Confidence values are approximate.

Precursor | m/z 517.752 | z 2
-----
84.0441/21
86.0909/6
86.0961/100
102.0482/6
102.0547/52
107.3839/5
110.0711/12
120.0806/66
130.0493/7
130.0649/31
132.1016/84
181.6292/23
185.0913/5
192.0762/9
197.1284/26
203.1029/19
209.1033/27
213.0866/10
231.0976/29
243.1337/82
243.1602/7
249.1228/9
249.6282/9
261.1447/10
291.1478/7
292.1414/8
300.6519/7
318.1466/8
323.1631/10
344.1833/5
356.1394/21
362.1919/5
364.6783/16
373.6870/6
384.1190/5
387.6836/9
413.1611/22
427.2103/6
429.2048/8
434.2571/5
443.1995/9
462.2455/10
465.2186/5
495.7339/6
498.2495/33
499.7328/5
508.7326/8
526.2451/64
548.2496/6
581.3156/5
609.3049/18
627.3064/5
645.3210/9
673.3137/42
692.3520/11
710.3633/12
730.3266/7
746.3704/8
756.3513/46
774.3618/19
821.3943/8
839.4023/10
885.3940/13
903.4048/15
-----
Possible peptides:
1. AHM[Oxidation]GIFTEL	very strong, 99%
Modifications: oxidation on M3
Share of listed intensity explained: 76%
Observed mass: 1033.489 Da
Ions assigned:
-----
84.0441/21 (E-H2O immonium)
86.0909/6 (?)
86.0961/100 (L/I immonium)
102.0482/6 (?)
102.0547/52 (E immonium)
107.3839/5 (?)
110.0711/12 (H immonium)
120.0806/66 (F immonium)
130.0493/7 (?)
130.0649/31 (?)
132.1016/84 (y1)
181.6292/23 (?)
185.0913/5 (?)
192.0762/9 (?)
197.1284/26 (?)
203.1029/19 (internal-TE-CO)
209.1033/27 (b2)
213.0866/10 (internal-TE-H2O)
231.0976/29 (internal-TE)
243.1337/82 (y2-H2O)
243.1602/7 (?)
249.1228/9 (internal-FT)
249.6282/9 (?)
261.1447/10 (y2)
291.1478/7 (?)
292.1414/8 (b3-CH4SO)
300.6519/7 (?)
318.1466/8 (internal-M[Oxidation]GI)
323.1631/10 (?)
344.1833/5 (y3-H2O)
356.1394/21 (b3)
362.1919/5 (y3)
364.6783/16 (?)
373.6870/6 (?)
384.1190/5 (?)
387.6836/9 (b7^2)
413.1611/22 (b4)
427.2103/6 (?)
429.2048/8 (?)
434.2571/5 (?)
443.1995/9 (b8-H2O^2)
462.2455/10 (b5-CH4SO)
465.2186/5 (internal-M[Oxidation]GIF)
495.7339/6 (?)
498.2495/33 (a5)
499.7328/5 (?)
508.7326/8 (?)
526.2451/64 (b5)
548.2496/6 (?)
581.3156/5 (?)
609.3049/18 (?)
627.3064/5 (?)
645.3210/9 (a6)
673.3137/42 (b6)
692.3520/11 (?)
710.3633/12 (b7-CH4SO)
730.3266/7 (?)
746.3704/8 (a7)
756.3513/46 (b7-H2O)
774.3618/19 (b7)
821.3943/8 (?)
839.4023/10 (b8-CH4SO)
885.3940/13 (b8-H2O)
903.4048/15 (b8)
-----

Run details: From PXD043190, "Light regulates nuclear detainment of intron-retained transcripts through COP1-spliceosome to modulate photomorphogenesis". Sample from Arabidopsis thaliana. Proteins were cut into peptides with trypsin. MS instrument: Orbitrap Fusion | fragmentation: HCD.